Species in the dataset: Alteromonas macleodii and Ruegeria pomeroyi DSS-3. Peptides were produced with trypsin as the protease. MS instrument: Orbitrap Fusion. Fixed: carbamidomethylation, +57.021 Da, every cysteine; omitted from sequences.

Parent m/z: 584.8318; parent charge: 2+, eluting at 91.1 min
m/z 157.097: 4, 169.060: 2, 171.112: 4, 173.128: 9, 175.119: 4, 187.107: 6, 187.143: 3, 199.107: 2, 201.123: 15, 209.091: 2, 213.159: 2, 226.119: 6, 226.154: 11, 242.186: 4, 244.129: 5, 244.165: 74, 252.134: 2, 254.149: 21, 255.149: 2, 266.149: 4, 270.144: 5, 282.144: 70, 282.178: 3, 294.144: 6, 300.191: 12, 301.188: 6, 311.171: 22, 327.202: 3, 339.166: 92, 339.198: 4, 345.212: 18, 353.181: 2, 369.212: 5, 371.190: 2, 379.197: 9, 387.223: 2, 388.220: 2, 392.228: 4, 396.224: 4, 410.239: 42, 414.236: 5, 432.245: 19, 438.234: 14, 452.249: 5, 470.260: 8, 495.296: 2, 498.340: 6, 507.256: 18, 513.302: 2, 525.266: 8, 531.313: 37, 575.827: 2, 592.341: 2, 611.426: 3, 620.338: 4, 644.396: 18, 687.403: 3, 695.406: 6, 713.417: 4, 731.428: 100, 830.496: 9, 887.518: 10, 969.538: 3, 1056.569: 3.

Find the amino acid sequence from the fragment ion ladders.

Neutral mass 1167.649 Da (precursor m/z 584.8318, 2+).

y ladder as read from the C-terminus, with water plus a proton (19.018) as the base:
y2 244.165: +225.147 = tentatively K + P, order unknown
y3 345.212: +101.047 = T
y4 432.245: +87.033 = S
y5 531.313: +99.068 = V
y6 644.396: +113.083 = L/I
y7 731.428: +87.032 = S
y8 830.496: +99.068 = V
y9 887.518: +57.022 = G
Gap between the last y ion and the whole peptide (MH+): 281.14 = unidentified residues

With a proton (1.007) as the starting point, the b ladder from the N-terminus reads:
b(n) 169.060: +168.053 = unidentified residues
b(n) 282.144: +113.084 = L/I
b(n) 339.166: +57.022 = G
b(n) 438.234: +99.068 = V
b(n) 525.266: +87.032 = S

So far the sequence reads (168.053 Da)LGVSLVST(225.147 Da), with masses in place of the unread parts. Each L may be isoleucine.

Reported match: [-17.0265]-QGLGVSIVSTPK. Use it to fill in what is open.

168.053: [-17.0265]-QG, 168.053 by calculation
225.147: PK, 225.148 by calculation
Total: 1167.650 Da calculated, 1167.649 Da from the precursor.

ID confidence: 99%
Fragment matches:
mz,ion
244.165,y2
345.212,y3
432.245,y4
531.313,y5
644.396,y6
731.428,y7
830.496,y8
887.518,y9
169.060,b2
282.144,b3
339.166,b4
438.234,b5
525.266,b6
226.154,y2-H2O
327.202,y3-H2O
414.236,y4-H2O
513.302,y5-H2O
713.417,y7-H2O
507.256,b6-H2O
620.338,b7-H2O
254.149,a3
311.171,a4
410.239,a5
575.827,precursor-H2O^2+
157.097,int. GV
171.112,int. GL
173.128,int. SI-CO
187.107,int. VS
199.107,int. TP
201.123,int. SI
213.159,int. IV
226.119,int. GVS-H2O
244.129,int. GVS
300.191,int. VSI
387.223,int. SIVS